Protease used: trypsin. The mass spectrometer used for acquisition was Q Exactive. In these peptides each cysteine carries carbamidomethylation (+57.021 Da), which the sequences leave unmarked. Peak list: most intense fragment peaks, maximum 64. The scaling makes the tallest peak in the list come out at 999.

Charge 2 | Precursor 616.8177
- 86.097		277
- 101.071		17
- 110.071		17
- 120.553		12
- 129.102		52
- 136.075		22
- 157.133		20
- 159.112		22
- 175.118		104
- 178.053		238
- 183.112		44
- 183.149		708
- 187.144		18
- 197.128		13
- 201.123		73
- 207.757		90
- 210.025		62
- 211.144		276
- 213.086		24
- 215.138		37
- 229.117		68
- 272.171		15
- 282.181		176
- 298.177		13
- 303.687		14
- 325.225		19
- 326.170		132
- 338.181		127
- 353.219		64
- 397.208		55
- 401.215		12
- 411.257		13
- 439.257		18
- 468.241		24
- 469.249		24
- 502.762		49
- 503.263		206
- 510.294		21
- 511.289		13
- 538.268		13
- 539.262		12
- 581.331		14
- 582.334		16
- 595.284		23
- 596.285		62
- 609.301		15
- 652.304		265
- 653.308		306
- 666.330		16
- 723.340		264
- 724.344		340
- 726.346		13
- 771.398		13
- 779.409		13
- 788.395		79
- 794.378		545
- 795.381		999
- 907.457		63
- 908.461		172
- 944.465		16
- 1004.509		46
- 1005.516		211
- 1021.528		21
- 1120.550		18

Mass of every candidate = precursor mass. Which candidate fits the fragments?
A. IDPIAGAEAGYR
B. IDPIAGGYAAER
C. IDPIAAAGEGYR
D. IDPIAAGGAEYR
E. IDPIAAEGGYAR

D
Looking at matched b and y ions, we get 13 for A, 12 for B, 13 for C, 15 for D and 12 for E.

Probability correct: 99%
Ion assignments:
- y1, 175.118
- y2, 338.181
- y4, 538.268
- y5, 595.284
- y6, 652.304
- y7, 723.340
- y8, 794.378
- y9, 907.457
- y10, 1004.509
- y10(2+), 502.762
- b2, 229.117
- b3, 326.170
- b4, 439.257
- b5, 510.294
- b6, 581.331
- a2, 201.123
- a3, 298.177
- a4, 411.257
- int. PIA, 282.181
- int. PIAA, 353.219
- int. DPIA, 397.208
- imm L/I, 86.097
- imm Y, 136.075